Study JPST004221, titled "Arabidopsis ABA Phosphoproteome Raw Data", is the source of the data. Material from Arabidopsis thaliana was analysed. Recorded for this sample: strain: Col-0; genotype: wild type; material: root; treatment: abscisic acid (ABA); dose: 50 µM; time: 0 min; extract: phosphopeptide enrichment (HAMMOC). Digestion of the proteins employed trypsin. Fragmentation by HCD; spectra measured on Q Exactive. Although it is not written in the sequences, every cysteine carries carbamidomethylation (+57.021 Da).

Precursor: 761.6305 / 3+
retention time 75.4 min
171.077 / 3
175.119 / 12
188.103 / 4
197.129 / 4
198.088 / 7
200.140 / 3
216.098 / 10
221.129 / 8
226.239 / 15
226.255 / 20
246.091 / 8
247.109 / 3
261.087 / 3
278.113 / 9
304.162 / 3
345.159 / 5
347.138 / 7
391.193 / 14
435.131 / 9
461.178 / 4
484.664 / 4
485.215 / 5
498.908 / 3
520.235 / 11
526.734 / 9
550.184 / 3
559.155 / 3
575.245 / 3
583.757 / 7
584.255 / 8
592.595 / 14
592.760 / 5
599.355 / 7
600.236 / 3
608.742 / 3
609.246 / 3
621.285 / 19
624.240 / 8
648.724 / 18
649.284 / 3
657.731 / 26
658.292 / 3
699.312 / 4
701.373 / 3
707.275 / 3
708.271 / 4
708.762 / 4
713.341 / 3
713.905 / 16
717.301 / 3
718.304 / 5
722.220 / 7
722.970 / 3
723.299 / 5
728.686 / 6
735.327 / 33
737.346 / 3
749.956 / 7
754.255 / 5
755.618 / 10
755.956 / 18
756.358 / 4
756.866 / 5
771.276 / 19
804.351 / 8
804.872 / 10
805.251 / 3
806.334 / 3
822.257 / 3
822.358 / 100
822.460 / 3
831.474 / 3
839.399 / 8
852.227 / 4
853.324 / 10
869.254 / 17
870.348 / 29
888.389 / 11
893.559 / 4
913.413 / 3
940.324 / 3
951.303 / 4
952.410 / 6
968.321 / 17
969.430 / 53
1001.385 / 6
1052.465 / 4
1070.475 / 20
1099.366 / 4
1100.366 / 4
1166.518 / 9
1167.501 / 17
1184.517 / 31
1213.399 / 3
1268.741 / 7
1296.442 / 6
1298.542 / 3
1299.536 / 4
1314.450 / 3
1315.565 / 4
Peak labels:
y1 175.119
y2 304.162
y3 391.193
y4 520.235
y5 621.285
y6 735.327
y7 822.358
y8 969.430
y8++ 485.215
y9 1070.475
y10 1184.517
y10++ 592.760
y11 1315.565
y17+++ 707.275
b2 278.113
b4 559.155
b5 722.220
b6 869.254
b7 968.321
b8 1099.366
b9 1213.399
b10 1314.450
y6-NH3 718.304
y7-H2O 804.351
y9-H2O 1052.465
y9-H2O++ 526.734
y10-H2O 1166.518
y10-NH3 1167.501
y10-H2O++ 583.757
y10-NH3++ 584.255
y11-NH3 1298.542
y11-H2O++ 649.284
b2-NH3 261.087
b3-H3PO4 347.138
b4-H3PO4 461.178
b5-H3PO4 624.240
b6-H3PO4 771.276
b6-CH4SO 805.251
b6-NH3 852.227
b7-H3PO4 870.348
b7-NH3 951.303
b8-H3PO4 1001.385
b10-H2O 1296.442
a7 940.324
prec-NH3+++ 755.956
internal-NT-CO 188.103
internal-NT-H2O 198.088
internal-NT 216.098
internal-MN 246.091
internal-M[Oxidation]V 247.109
internal-VMN 345.159
b8 iso1 1100.366
y11-NH3 iso1 1299.536
Hits: {"YNS[Phospho]NYM[Oxidation]VMNTFSNTESER": "99%"}
Modified residues: phosphorylation on S3 and oxidation on M6; Formula: C91H136N25O38PS2; Error: +1.7 ppm; Intensity explained: 66%; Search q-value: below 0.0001; Measured neutral mass: 2281.870 Da; Order not fixed by the main ion series: S3-N4